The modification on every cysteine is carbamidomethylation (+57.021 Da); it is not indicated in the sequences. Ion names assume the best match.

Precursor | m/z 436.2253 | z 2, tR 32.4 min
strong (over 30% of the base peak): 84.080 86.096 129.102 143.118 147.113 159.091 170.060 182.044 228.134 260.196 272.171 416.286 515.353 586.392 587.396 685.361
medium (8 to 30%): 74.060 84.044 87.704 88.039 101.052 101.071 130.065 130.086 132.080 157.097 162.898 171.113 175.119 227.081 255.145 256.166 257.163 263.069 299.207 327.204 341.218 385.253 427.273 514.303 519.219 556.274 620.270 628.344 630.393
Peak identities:
ion	m/z
y1+	175.119
y2+	272.171
y3+	385.253
y4+	514.303
y5+	628.344
y6+	685.361
y2-NH3+	255.145
imm E-H2O	84.044
imm L/I	86.096
imm W	159.091
Proposed sequence: WGNEIPR
Certainty: firm
Other possibilities: n/a
Chemical formula: C39H58N12O11; Precursor mass error: +1.4 ppm; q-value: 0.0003; Species: Toxoplasma gondii; Measured neutral mass: 870.436 Da; Order taken from the database: none
Probable co-eluting peptide: DM(+15.99)KQTVAVGVIK [z=3] - y1+ 147.113, y2+ 260.196, b2+ 263.069, y4+ 416.286, y5+ 515.353, b4+ 519.219, y6+ 586.392, b5+ 620.270

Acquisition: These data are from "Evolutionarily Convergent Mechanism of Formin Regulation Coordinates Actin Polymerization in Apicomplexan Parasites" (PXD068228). Material from Toxoplasma gondii ME49 was analysed. Sample conditions: strain: ME49; extract: in-gel tryptic digest. The proteins had been digested by trypsin. The instrument in this experiment was Orbitrap Eclipse.